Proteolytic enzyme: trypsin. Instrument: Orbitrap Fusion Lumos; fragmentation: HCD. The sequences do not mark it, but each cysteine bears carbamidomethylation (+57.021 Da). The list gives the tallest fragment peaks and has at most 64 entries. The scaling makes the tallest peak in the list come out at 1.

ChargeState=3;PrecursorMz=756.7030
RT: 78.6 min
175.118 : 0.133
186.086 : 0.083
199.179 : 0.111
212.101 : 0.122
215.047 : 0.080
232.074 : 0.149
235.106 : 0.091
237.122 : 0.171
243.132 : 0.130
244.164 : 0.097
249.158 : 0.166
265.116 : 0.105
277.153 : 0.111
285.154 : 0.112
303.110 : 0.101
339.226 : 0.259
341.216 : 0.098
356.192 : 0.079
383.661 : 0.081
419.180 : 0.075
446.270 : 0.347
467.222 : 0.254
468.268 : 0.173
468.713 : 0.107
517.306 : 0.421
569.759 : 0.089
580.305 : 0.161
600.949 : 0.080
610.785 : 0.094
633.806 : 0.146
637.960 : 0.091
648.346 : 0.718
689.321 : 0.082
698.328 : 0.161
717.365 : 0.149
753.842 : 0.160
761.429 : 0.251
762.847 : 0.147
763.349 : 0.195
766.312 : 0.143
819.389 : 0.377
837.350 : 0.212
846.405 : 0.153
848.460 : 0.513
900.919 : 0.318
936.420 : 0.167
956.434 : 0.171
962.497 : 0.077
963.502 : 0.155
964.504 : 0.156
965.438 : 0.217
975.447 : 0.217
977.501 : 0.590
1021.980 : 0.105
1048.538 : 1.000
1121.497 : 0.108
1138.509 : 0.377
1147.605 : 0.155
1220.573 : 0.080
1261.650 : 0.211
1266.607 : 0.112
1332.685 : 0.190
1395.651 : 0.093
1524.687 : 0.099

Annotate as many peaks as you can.
175.118 y1 +R
446.270 y4 +GTI
517.306 y5 +A
648.346 y6 +M
761.429 y7 +L
848.460 y8 +S
977.501 y9 +E
1048.538 y10 +A
1147.605 y11 +V
1261.650 y12 +N
1332.685 y13 +A
232.074 b2 +AC
303.110 b3 +A
766.312 b7
837.350 b8 +A
936.420 b9 +V
1121.497 b11 +AN
1220.573 b12 +V
186.086 internal AN
235.106 internal SF
285.154 internal VAN
356.192 internal AVAN

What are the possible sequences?
ACATSFQAVANVAESLMAGTIR
Conf.: high

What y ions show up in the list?
y1, y4, y5, y6, y7, y8, y9, y10, y11, y12 and y13.

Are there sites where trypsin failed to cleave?
None.